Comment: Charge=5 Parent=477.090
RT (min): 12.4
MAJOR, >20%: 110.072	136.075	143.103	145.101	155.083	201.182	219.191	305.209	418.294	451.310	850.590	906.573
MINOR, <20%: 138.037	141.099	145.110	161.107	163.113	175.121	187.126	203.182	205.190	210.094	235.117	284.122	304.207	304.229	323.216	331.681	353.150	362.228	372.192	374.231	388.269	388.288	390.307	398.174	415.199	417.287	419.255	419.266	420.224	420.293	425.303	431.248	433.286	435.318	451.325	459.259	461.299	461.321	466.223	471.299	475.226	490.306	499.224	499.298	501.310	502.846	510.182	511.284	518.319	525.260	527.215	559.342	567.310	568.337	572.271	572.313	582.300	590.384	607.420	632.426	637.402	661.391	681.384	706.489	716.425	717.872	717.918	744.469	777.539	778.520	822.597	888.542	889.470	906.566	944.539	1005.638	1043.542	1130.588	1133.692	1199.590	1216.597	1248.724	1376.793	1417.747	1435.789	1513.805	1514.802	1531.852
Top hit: [+304.2054]-LK[+304.2054]PGENEVEGLK[+304.2054]R
Estimated confidence: confident
Monoisotopic mass: 2380.4206 Da
Cleavages seen: 10 of 12
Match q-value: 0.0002
Protein match: Pre-mRNA cleavage factor Im 25 kDa subunit (Ahy_A09g042478, A0A445BFZ9)
Residues: 85-97
Precursor neutral mass: 2380.414 Da
Order taken from the database: N6-E7, G10-L11
Peak assignments: y1 at 175.12 | int(PGE) at 284.12 | y2++ at 304.21 | cleaved tag at 305.21 | a1 at 390.31 | int(PGEN) at 398.17 | b2-NH3++ at 417.29 | b1 at 418.29 | b4++ at 502.85 | y11+++ at 511.28 | int(PGENE) at 527.22 | y7-NH3++ at 559.34 | y2-NH3 at 590.38 | y2 at 607.42 | int(K[+304.2054]PGE) at 716.43 | y10++ at 717.92 | y4 at 777.54 | a2 at 822.60 | b2 at 850.59 | y5-H2O at 888.54 | y5 at 906.57 | y6 at 1005.64 | b5 at 1133.69 | y8 at 1248.72 | b7 at 1376.79 | y10-NH3 at 1417.75 | y11-H2O at 1513.81 | y11-NH3 at 1514.80 | y11 at 1531.85

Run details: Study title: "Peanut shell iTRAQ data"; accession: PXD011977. The sample derives from Arachis hypogaea. The sample: run type: fraction series; material: shell; extract: high-pH reversed-phase peptide fraction; itraq channels: mixed treatment conditions. Proteolysis was carried out with trypsin. Measured on TripleTOF 5600.